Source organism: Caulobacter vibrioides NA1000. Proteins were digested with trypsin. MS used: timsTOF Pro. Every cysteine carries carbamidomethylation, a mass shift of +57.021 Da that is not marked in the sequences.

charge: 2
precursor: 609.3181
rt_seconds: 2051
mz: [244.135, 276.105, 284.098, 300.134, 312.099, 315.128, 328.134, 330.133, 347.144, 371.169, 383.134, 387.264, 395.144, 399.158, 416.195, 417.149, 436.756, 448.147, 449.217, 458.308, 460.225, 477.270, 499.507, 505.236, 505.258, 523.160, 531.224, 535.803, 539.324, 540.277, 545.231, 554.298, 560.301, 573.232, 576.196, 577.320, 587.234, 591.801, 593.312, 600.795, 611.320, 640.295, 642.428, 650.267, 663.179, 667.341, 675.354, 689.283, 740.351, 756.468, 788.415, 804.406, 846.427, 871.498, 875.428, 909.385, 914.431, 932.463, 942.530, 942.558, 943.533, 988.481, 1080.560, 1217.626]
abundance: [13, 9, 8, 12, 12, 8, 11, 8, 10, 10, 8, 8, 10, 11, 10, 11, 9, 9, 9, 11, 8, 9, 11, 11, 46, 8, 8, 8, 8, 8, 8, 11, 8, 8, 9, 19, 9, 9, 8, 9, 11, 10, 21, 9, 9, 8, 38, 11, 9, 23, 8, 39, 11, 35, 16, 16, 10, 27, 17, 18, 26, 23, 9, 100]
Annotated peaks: [(276.105, "b2"), (347.144, "b3"), (387.264, "y3"), (458.308, "y4"), (535.803, "y10++"), (577.320, "precursor-CH4SO++"), (600.795, "precursor-NH3++"), (642.428, "y6"), (689.283, "b6"), (756.468, "y7"), (871.498, "y8"), (942.530, "y9"), (1217.626, "precursor")]
Candidate peptides:
#1 M[Oxidation]QADNLAALVR - 0.99
Mods: oxidation on M1; Protein match: Two-component response regulator FixJ (fixJ, A0A0H3C6K9); Precursor neutral mass: 1216.622 Da